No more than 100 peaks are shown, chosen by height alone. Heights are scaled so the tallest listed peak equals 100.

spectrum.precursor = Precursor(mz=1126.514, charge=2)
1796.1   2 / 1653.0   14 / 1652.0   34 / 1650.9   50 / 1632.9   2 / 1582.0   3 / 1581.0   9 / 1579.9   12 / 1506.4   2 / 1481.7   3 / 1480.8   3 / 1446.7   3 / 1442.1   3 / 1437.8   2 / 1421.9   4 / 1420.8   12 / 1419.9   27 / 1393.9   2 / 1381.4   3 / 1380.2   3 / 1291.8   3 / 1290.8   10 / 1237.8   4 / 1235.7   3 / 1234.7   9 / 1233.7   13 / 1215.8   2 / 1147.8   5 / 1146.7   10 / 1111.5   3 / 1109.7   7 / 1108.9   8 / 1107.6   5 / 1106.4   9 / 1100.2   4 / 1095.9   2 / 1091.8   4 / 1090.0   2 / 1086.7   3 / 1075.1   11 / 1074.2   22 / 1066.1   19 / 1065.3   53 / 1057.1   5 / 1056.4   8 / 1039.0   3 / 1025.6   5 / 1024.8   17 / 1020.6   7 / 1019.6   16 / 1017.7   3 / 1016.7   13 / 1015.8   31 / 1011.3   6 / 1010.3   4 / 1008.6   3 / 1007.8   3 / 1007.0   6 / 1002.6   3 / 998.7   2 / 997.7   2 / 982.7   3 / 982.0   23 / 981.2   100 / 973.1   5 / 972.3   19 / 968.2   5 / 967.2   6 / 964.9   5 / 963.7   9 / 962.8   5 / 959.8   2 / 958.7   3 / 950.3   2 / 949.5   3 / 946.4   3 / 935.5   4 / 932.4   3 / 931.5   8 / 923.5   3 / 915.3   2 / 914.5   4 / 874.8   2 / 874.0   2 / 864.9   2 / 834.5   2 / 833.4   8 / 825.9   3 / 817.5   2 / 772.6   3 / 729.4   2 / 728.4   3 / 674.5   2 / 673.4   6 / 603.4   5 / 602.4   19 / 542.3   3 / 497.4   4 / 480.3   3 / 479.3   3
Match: TLLEGEESRMSGEC[+57.0215]APNVSVS [99%]
PTMs: carbamidomethylation on C14; Molecular formula: C90H150N26O37S2; Monoisotopic mass: 2251.0097 Da; Bond coverage: 12 of 20; Observed mass: 2251.013 Da; Specificity: one end was not made by the enzyme; Residues whose order the peaks leave open: T1-E7, P16-V18
Marked peaks: 602.4 y6, 603.4 y6 iso1, 673.4 y7, 674.5 y7 iso1, 772.6 b7, 833.4 y8, 834.5 y8 iso1, 972.3 b18-18^2+, 981.2 b18^2+, 997.7 b9-18, 1002.6 y10-17, 1015.8 b9, 1016.7 b9 iso1, 1019.6 y10, 1020.6 y10 iso1, 1024.8 b19^2+, 1065.3 b20-18^2+, 1074.2 b20^2+, 1106.4 y11, 1107.6 y11 iso1, 1146.7 b10, 1147.8 b10 iso1, 1215.8 b11-18, 1233.7 b11, 1234.7 b11 iso1, 1290.8 b12, 1291.8 b12 iso1, 1393.9 y13, 1419.9 b13, 1420.8 b13 iso1, 1480.8 y14, 1481.7 y14 iso1, 1579.9 b14, 1581.0 b14 iso1, 1632.9 b15-18, 1650.9 b15, 1652.0 b15 iso1

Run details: Species sampled: Chlamydomonas reinhardtii. Experimental condition: material: cells; extract: anti-FLAG co-immunoprecipitate, gel band, in-gel trypsin digest. enzyme=trypsin. Instrument = LTQ Orbitrap; fragmentation = CID. MS2 resolution: low (0.5 m/z tolerance).